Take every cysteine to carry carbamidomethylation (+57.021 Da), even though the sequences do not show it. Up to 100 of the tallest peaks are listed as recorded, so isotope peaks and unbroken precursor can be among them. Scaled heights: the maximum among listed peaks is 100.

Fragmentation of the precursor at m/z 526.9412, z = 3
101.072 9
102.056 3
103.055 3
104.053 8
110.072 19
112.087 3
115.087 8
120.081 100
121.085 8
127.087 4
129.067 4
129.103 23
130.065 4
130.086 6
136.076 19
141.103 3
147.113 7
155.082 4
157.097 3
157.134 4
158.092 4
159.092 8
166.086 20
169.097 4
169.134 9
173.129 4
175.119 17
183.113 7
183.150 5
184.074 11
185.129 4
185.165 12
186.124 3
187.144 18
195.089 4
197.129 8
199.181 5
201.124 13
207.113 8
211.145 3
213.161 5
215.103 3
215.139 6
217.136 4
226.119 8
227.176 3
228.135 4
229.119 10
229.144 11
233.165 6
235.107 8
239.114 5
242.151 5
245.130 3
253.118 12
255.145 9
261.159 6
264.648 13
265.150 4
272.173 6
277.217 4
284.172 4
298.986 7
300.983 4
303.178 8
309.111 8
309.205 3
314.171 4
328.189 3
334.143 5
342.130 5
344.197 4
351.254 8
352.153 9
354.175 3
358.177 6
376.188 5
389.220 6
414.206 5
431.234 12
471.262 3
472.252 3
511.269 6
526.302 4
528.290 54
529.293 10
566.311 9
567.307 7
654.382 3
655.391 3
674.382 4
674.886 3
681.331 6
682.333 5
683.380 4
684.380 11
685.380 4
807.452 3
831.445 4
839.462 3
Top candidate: EVFLQMFGVPQGAR (firm, 99%)
Mods: none; Molecular formula: C72H111N19O19S; Calculated mass: 1577.8024 Da; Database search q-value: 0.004; Measured neutral mass: 1577.802 Da
Marked peaks: 120.081: immonium F, 175.119: y1, 201.124: a2, 264.648: y5++, 431.234: y4, 684.380: y7, 229.119: b2, 101.072: immonium Q, 121.085: immonium F isotope, 104.053: immonium M, 303.178: y3, 358.177: b3-H2O, 389.220: FLQ internal, 511.269: y5-NH3, 376.188: b3, 414.206: y4-NH3, 158.092: y1-NH3, 831.445: y8, 265.150: y5++ isotope, 685.380: y7 isotope, 354.175: PQGA internal, 102.056: a1, 471.262: b4-H2O, 112.087: immonium R-NH3

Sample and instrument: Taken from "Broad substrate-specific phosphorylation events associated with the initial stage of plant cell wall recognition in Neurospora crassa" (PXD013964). Source species: Neurospora crassa. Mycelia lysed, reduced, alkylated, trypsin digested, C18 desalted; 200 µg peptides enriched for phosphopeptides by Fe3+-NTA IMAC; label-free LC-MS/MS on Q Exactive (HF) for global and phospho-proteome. Sample details: strain: FGSC 2489; genotype: wild type; medium: Vogel's salts, pre-grown on 2% sucrose; treatment: D-galacturonic acid + L-rhamnose; dose: 1 mM each; time: 2 minute. The proteins were cleaved with trypsin.